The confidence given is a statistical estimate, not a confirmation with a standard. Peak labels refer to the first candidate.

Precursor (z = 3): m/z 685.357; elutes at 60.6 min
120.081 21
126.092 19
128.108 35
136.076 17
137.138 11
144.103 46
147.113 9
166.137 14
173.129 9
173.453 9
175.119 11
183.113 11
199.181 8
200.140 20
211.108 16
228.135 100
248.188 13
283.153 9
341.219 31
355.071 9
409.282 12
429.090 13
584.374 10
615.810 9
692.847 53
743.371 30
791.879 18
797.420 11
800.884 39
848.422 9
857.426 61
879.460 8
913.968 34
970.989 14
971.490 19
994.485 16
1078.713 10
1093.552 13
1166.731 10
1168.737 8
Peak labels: 228.135 (b2+), 857.426 (y15++), 692.847 (y12++), 800.884 (y14++), 913.968 (y16++), 341.219 (b3+), 743.371 (y13++), 120.081 (F immonium), 200.140 (a2+), 971.490 (y17++ iso1), 791.879 (y14-H2O++), 211.108 (b2-NH3+), 994.485 (y8+), 970.989 (y17++), 1093.552 (y9+), 175.119 (y1+), 615.810 (y10++), 848.422 (y15-H2O++), 879.460 (y7+)
Ranked matches:
1) INLIDTPGHVDFTVEVER, uncertain
2) INIIDTPGHVDFTVEVER, uncertain
Measured neutral mass: 2053.049 Da

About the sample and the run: Proteomic stable isotope probing was used to identify active members of mouse cecal microbiota that assimilate carbon from glucose. Cecal microbiota were incubated anaerobically in deoxygenated M9 medium with 100% U-13C glucose, and proteins were analysed by metaproteomics to measure 13C incorporation. Sample conditions: organism: mouse cecal microbiota; treatment: 100% U-13C glucose labelling; medium: deoxygenated M9 medium with 0.3 g/L sodium thioglycolate; setting: anaerobic incubation. Proteins were proteolysed with trypsin. Peptides were fragmented with HCD and the spectra were recorded on Orbitrap Fusion Lumos.